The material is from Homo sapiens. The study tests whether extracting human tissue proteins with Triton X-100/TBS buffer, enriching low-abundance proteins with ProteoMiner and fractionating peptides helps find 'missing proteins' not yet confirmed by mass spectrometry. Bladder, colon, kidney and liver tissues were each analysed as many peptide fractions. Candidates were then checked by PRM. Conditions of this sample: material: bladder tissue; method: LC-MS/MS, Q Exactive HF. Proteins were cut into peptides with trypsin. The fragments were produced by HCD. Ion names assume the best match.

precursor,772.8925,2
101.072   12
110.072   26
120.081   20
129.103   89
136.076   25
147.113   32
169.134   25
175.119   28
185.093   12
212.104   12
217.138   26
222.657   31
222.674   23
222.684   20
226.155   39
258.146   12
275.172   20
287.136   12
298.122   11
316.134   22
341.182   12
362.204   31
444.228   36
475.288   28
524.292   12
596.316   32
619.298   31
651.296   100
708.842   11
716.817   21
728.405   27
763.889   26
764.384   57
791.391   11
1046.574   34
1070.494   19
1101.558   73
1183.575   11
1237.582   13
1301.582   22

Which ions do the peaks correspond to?
147.113  y1 +K
275.172  y2 +Q
362.204  y3 +S
475.288  y4 +L
791.391  y7 +SND
1101.558  y10 +PNV
708.842  y13^2+ +PSM
226.155  b2 +KP
444.228  b4 +SM
1070.494  b10
1183.575  b11 +L
129.103  y1-18
258.146  y2-17
763.889  p-18^2+
764.384  p-17^2+
298.122  internal-PSM-18
316.134  internal-PSM
101.072  imm Q

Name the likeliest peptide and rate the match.
KPSMPNVSNDLSQK
Certainty: 0.99
Alternative assignments: none close

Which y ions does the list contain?
y1, y2, y3, y4, y7, y10 and y13.